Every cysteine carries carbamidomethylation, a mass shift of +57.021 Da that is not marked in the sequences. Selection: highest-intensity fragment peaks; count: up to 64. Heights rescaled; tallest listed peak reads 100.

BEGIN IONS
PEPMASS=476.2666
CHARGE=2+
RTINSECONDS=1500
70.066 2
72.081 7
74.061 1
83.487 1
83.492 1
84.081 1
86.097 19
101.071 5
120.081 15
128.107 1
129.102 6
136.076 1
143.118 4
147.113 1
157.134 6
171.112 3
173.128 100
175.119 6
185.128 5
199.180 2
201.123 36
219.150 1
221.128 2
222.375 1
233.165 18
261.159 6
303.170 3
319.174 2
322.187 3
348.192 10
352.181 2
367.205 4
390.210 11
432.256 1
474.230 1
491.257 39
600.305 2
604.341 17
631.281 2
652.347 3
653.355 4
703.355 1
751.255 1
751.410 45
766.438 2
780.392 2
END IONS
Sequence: TVFITGASR 99%
Mods: none | Theoretical neutral mass: 950.5185 Da | Mass error: +0.1 ppm | Explained intensity: 82% | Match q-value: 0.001 | From protein: Hydroxysteroid dehydrogenase-like protein 2 (PSYICH_LOCUS8619, A0A9P0GF12) | Measured neutral mass: 950.519 Da
Peak labels: imm(V) (72.08), a1 (74.06), imm(L/I) (86.10), imm(F) (120.08), a2 (173.13), y1 (175.12), b2 (201.12), int. FI-28 (233.17), int. FI (261.16), b3 (348.19), y7-18^2+ (367.21), y4 (390.21), y5-17 (474.23), y5 (491.26), y6 (604.34), y7 (751.41)

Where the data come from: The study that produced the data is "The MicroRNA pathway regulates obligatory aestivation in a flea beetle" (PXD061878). Organism of origin: Psylliodes chrysocephalus. The sample: material: whole body, adult females (pool of 4). Protease used: trypsin. The spectra come from Q Exactive, and fragmentation was by HCD.